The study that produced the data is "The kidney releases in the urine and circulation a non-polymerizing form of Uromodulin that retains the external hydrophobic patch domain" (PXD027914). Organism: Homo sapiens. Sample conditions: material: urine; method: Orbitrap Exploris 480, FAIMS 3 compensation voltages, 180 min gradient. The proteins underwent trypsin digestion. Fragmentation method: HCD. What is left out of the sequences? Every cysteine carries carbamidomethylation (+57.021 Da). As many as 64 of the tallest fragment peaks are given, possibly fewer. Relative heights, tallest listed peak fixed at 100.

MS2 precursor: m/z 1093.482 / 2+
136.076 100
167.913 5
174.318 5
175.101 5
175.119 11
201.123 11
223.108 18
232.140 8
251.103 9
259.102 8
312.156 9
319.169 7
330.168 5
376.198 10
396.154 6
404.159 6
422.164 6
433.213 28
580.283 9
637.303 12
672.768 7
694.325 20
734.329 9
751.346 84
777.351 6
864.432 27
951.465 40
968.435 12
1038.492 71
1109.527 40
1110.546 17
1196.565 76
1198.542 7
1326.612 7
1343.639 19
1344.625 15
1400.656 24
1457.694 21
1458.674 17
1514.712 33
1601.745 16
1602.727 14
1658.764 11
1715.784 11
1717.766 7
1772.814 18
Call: YSYGGGSGGGFSASSLGGGFGGGSR (very strong)
Formula: C93H132N28O34
Calculated monoisotopic mass: 2184.9461 Da
Matched intensity: 85%
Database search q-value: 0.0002
Specificity: one end was not made by the enzyme
Order not fixed by the main ion series: Y1-S2, G23-S24
Marked peaks:
  175.119 y1
  319.169 y3
  376.198 y4
  433.213 y5
  580.283 y6
  637.303 y7
  694.325 y8
  751.346 y9
  864.432 y10
  951.465 y11
  1038.492 y12
  1109.527 y13
  1196.565 y14
  1343.639 y15
  1400.656 y16
  1457.694 y17
  1514.712 y18
  1601.745 y19
  1658.764 y20
  1715.784 y21
  1772.814 y22
  968.435 y23++
  251.103 b2
  734.329 y9-NH3
  1326.612 y15-NH3
  396.154 b3-H2O
  223.108 a2
  201.123 int(SL)
  259.102 int(GGGS)
  136.076 immonium Y